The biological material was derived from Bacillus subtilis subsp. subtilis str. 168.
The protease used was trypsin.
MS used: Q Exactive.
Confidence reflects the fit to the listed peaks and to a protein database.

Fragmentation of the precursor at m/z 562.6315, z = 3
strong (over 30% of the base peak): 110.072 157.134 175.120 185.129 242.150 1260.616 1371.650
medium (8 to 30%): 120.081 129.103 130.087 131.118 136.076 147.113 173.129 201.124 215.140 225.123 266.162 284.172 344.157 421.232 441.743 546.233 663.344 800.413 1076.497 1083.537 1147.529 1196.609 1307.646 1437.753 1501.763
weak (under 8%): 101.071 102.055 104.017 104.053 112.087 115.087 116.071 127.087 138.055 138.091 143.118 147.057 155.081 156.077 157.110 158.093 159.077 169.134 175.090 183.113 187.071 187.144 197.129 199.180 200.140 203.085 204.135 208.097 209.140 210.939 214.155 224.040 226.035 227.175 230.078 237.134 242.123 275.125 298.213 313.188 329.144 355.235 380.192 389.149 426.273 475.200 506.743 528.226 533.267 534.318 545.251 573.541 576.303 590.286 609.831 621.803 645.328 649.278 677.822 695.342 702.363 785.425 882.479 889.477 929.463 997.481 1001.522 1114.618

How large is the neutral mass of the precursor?
Evaluating 3 × (m/z − 1.00728) gives 1684.873 Da.

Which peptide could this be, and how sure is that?
ALLQLAM[Oxidation]EHEIHHK
Probability: 99%

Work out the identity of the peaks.
y1 at 147.113, y2 at 284.172, y3 at 421.232, y4 at 534.318, y6 at 800.413, y7 at 929.463, y8 at 1076.497, y9 at 1147.529, y10 at 1260.616, y12 at 1501.763, b2 at 185.129, b3 at 298.213, b4 at 426.273, y1-H2O at 129.103, y1-NH3 at 130.087, y2-H2O at 266.162, y9-CH4SO at 1083.537, y10-H2O 2+ at 621.803, y11-NH3 at 1371.650, a2 at 157.134, internal-LL-CO at 199.180, internal-LQ-CO at 214.155, internal-LL at 227.175, internal-LQ at 242.150, internal-HH at 275.125, internal-QLA at 313.188, internal-LLQ at 355.235, internal-HEI at 380.192, Q immonium at 101.071, E immonium at 102.055, M immonium at 104.053, H immonium at 110.072

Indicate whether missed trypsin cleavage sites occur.
Count: 0.

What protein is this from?
Uncharacterized protein YjoA (yjoA, O34334), residues 119 to 132.

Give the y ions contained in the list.
y1, y2, y3, y4, y6, y7, y8, y9, y10 and y12.

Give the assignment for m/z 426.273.
Assignment for m/z 426.273: b4, i.e. the first 4 residues (ALLQ), charge 1+.